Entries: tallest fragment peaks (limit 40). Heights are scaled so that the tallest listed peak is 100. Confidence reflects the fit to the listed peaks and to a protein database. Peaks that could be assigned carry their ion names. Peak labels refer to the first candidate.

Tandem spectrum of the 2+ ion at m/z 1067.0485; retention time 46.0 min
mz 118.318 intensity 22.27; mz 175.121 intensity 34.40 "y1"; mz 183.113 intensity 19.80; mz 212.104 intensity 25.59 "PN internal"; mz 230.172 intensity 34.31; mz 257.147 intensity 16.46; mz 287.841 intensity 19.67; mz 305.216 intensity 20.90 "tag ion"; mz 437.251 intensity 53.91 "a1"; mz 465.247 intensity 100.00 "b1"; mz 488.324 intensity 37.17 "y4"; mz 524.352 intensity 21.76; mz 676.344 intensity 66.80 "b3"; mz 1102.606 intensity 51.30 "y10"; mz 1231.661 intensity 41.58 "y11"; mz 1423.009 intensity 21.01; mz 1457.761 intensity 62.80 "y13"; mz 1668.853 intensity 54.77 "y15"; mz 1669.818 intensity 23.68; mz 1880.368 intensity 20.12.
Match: [+304.2071]-C[+57.0215]PNPEEGESVLELSLR
Estimated confidence: probable, 90%
Runners-up: none
Modified residues: a TMTpro tag on the N-terminus and carbamidomethylation on C1; Monoisotopic mass: 2132.0744 Da; Precursor mass error: +3.8 ppm; Bond coverage: 6 of 15; From protein: Glucose 1,6-bisphosphate synthase (Pgm2l1, Q8CAA7); Taxon: Mus musculus; Observed mass: 2132.082 Da

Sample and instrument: The sample was obtained from Mus musculus. Conditions of this sample: material: medial prefrontal cortex. Proteolysis was carried out with trypsin. Which instrument? Orbitrap Fusion Lumos.